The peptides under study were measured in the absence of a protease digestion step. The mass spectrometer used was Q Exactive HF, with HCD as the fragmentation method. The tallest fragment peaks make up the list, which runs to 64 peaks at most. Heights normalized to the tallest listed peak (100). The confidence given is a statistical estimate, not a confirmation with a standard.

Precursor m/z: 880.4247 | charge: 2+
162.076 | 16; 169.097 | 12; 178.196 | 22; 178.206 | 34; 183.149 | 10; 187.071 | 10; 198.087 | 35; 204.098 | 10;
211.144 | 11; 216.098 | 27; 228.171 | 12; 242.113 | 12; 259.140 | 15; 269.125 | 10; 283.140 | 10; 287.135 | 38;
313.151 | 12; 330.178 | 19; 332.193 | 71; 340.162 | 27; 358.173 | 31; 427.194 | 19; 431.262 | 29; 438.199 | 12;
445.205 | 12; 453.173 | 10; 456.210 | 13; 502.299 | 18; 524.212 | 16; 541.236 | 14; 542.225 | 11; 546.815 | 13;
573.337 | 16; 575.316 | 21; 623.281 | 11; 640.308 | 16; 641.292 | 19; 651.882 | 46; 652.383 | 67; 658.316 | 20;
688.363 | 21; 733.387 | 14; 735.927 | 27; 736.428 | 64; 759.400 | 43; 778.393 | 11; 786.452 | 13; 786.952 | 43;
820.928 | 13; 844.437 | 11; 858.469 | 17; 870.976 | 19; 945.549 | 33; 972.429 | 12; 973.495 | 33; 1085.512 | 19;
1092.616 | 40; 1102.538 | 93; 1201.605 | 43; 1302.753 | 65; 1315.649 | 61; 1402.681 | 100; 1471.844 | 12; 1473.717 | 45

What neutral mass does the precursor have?
By the relation M = (m/z − 1.00728) × 2, M is 1758.835 Da.

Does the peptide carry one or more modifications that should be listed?
Nope.

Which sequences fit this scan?
GSAAASNVEDVADAAVKNA
Assignment confidence: confident

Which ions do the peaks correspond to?
204.10: y2
332.19: y3
431.26: y4
502.30: y5
573.34: y6
688.36: y7
759.40: y8
858.47: y9
973.50: y10
1102.54: y11
1201.61: y12
1315.65: y13
1402.68: y14
1473.72: y15
216.10: b3
287.14: b4
358.17: b5
445.21: b6
658.32: b8
187.07: y2-17
1085.51: y11-17
198.09: b3-18
269.13: b4-18
340.16: b5-18
427.19: b6-18
541.24: b7-18
542.23: b7-17
640.31: b8-18
641.29: b8-17
259.14: a4
330.18: a5
228.17: int. VK